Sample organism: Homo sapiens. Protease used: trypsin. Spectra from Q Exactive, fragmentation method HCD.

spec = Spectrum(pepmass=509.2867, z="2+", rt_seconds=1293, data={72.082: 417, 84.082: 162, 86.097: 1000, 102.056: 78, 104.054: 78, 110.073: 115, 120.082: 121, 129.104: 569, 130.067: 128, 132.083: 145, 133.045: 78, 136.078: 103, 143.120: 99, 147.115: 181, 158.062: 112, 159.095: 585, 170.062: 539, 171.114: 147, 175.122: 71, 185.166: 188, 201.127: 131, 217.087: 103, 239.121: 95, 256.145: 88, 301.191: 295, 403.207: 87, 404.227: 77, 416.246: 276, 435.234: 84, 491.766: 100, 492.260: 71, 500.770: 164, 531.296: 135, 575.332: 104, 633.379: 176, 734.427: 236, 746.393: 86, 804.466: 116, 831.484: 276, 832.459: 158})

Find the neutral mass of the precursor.
The expression (m/z − 1.00728) × 2 evaluates to 1016.559 Da.

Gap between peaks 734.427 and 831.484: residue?
It works out to 97.057, which fits proline (P) (residue mass 97.053).

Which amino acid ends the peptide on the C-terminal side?
Lysine (K)

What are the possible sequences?
1. WPTGFKPGK	99%

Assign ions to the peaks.
147.115 [y1]; 301.191 [y3]; 633.379 [y6]; 734.427 [y7]; 831.484 [y8]; 416.246 [y8 2+]; 129.104 [y1-H2O]; 256.145 [a2]; 500.770 [precursor-NH3 2+]; 531.296 [int. PTGFK]; 84.082 [K-NH3 immonium]; 120.082 [F immonium]; 159.095 [W immonium]

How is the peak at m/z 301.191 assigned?
That's y3 at m/z 301.191, in other words the last 3 residues (PGK), charge 1+.

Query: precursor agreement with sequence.
The error is +14.2 ppm relative to the theoretical m/z of 509.2795.

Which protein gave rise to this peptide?
Aldo-keto reductase family 1 member B1 (AKR1B1, P15121), residues 112 to 120.